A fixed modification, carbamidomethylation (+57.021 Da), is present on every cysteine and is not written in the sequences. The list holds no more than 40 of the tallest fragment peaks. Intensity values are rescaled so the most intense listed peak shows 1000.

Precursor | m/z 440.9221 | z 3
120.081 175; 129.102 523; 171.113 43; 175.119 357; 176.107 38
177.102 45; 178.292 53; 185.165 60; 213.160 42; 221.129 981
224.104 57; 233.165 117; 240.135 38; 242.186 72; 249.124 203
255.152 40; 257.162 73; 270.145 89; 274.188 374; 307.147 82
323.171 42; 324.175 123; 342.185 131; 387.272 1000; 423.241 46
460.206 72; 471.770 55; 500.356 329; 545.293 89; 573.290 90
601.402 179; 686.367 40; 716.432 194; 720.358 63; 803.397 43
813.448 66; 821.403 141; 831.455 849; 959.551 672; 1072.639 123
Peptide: TFIKDDTLLVR, probability 99%
Modifications: none | Molecular formula: C60H101N15O18 | Cleavages seen: 9 of 10 | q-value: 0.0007 | Precursor neutral mass: 1319.744 Da
Peaks accounted for:
| m/z | ion |
|---|---|
| 175.119 | y1 |
| 274.188 | y2 |
| 387.272 | y3 |
| 500.356 | y4 |
| 601.402 | y5 |
| 716.432 | y6 |
| 831.455 | y7 |
| 959.551 | y8 |
| 1072.639 | y9 |
| 249.124 | b2 |
| 720.358 | b6 |
| 821.403 | b7 |
| 257.162 | y2-NH3 |
| 813.448 | y7-H2O |
| 471.770 | y8-NH3^2+ |
| 803.397 | b7-H2O |
| 221.129 | a2 |
| 185.165 | int LV-CO |
| 213.160 | int LV |
| 242.186 | int IK |
| 460.206 | int KDDT |
| 120.081 | immonium F |

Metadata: Species listed for the study: Homo sapiens and Mus musculus. The sample: material: spermatogonia cell line lysate; treatment: anti-WSB2 pull-down. Cleaved with trypsin. Instrument used: Orbitrap Fusion Lumos. Fragment peaks have been charge-reduced to 1+ wherever their charge could be determined.